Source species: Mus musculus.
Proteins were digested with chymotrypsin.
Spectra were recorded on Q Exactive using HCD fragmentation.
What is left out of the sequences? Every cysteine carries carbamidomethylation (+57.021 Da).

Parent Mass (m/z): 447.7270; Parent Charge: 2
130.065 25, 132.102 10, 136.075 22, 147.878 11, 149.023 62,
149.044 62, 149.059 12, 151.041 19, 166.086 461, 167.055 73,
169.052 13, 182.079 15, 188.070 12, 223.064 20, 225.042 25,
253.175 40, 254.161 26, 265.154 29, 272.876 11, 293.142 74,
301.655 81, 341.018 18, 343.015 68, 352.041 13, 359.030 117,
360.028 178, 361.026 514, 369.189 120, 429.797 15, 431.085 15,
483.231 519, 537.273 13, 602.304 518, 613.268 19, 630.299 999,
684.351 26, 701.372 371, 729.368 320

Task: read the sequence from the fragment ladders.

Charge 2+ and m/z 447.7270 put the neutral mass of the precursor at 893.439 Da.

b series, N-terminal end first, starting from the mass of a proton (1.007):
b2 254.161: +253.154 = maybe P + R; order not shown
b3 369.189: +115.028 = D
b4 483.231: +114.042 = N
b5 630.299: +147.068 = F
b6 729.368: +99.069 = V
Subtract the last b ion from the whole peptide (MH+, less water): 147.07 = F

Combined: <gap 253.154>DNFVF. These steps give only the mass of each gap.

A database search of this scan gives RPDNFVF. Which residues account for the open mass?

- RP: calculated 253.154, observed 253.154
The whole peptide comes to 893.440 Da, against 893.439 measured.

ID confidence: 99%
Assignments:
| m/z | ion |
|---|---|
| 166.086 | y1 |
| 254.161 | b2 |
| 265.154 | y2 |
| 369.189 | b3 |
| 483.231 | b4 |
| 602.304 | a5 |
| 613.268 | b5-NH3 |
| 630.299 | b5 |
| 701.372 | a6 |
| 729.368 | b6 |